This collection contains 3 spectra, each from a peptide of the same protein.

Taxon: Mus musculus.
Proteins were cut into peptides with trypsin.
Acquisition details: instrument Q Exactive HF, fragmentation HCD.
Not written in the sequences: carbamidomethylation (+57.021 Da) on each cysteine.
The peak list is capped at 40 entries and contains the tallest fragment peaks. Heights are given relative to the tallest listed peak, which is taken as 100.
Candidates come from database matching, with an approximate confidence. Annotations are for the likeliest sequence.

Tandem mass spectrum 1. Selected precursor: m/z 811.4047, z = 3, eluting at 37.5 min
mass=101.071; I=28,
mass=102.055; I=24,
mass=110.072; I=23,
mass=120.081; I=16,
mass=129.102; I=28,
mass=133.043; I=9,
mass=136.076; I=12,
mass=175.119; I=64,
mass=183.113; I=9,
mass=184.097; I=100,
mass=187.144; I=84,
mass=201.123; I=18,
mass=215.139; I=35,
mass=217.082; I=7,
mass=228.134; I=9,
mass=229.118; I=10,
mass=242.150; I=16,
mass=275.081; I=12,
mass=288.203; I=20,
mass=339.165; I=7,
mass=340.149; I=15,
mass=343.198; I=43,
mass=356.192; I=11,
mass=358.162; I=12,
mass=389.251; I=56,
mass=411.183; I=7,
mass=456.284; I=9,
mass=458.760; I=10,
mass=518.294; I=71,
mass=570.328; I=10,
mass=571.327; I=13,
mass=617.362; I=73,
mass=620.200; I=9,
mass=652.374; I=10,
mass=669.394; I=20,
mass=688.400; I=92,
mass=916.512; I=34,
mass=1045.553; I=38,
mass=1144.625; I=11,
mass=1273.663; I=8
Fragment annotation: y6 at 688.400; a2 at 187.144; y5 at 617.362; y4 at 518.294; y1 at 175.119; y3 at 389.251; b3 at 343.198; y8 at 1045.553; b2 at 215.139; y7 at 916.512; immonium Q at 101.071; immonium E at 102.055; b6 at 669.394; y2 at 288.203; int(EV-CO) at 201.123; int(IQ) at 242.150; int(EK[+100.0160]-H2O) at 340.149; int(CN) at 275.081; int(EK[+100.0160]) at 358.162; int(QLN) at 356.192; y9 at 1144.625; int(EV) at 229.118; b5 at 570.328; y7^2 at 458.760; b4 at 456.284; int(LN) at 228.134; immonium C(cam) at 133.043; y10 at 1273.663; int(SE) at 217.082
Top hit: TIQLNVCNSEEVEK[+100.0160]AVETIR
Confidence in the match: secure, 99%

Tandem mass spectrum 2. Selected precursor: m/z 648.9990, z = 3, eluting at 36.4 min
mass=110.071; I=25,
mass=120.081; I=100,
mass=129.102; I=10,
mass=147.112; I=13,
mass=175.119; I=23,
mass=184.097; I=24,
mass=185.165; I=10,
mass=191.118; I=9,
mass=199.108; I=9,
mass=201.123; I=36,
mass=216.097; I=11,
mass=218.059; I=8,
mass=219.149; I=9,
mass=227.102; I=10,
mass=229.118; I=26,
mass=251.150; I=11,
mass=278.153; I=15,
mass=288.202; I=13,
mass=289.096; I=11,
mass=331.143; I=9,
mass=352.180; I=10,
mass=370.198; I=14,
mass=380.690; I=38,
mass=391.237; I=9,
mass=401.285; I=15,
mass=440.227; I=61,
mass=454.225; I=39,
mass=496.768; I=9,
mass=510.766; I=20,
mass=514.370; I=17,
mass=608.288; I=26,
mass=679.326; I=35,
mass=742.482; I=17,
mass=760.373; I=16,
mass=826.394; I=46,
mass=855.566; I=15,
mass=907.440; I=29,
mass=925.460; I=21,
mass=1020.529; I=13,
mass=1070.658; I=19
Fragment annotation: immonium F at 120.081; y7 at 826.394; b7^2 at 454.225; b6^2 at 380.690; y6 at 679.326; b7 at 907.440; y5 at 608.288; b4-H2O^2 at 229.118; immonium H at 110.071; y8 at 925.460; b8^2 at 510.766; b6 at 760.373; y2 at 278.153; b3-H2O at 370.198; y1 at 147.112; b8 at 1020.529; b2 at 251.150; int(AGC) at 289.096; y1-H2O at 129.102; b5^2 at 352.180; y3 at 391.237; int(GCL) at 331.143; int(GC) at 218.059
Top hit: HLHSK[+100.0160]GFLVFAGCLMK
Confidence in the match: secure, 99%

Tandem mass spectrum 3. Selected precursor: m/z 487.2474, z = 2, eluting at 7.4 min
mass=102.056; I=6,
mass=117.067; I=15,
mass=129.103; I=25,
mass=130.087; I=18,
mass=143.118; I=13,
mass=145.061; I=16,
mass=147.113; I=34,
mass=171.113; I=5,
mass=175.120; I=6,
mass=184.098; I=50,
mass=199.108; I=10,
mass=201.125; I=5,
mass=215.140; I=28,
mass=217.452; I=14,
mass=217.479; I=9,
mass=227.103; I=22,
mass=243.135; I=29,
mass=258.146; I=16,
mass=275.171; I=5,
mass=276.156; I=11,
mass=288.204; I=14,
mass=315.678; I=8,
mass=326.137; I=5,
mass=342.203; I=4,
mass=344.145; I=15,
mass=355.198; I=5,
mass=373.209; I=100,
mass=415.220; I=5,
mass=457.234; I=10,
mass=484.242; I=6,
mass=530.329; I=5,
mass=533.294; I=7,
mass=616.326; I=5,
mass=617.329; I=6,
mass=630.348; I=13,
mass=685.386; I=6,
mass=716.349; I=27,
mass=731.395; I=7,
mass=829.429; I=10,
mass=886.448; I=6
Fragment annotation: y3 at 373.209; y1 at 147.113; y5 at 716.349; y1-H2O at 129.103; int(PE) at 227.103; y1-NH3 at 130.087; b2 at 145.061; b3 at 258.146; int(K[+100.0160]D) at 344.145; a2 at 117.067; int(GL-CO) at 143.118; y2 at 276.156; int(PE-CO) at 199.108; int(LK[+100.0160]D) at 457.234; y6 at 829.429; y7 at 886.448; immonium E at 102.056; int(GL) at 171.113; y3-H2O at 355.198; y6^2 at 415.220; int(LK[+100.0160]) at 342.203
Top hit: SGLK[+100.0160]DPEK
Confidence in the match: secure, 99%

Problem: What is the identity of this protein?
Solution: D-beta-hydroxybutyrate dehydrogenase, mitochondrial (Bdh1, Q80XN0).

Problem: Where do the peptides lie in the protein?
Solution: HLHSKGFLVFAGCLMK (74-89), TIQLNVCNSEEVEKAVETIR (109-128), SGLKDPEK (129-136).

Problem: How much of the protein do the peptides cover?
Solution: Coverage 13% (44/343 residues).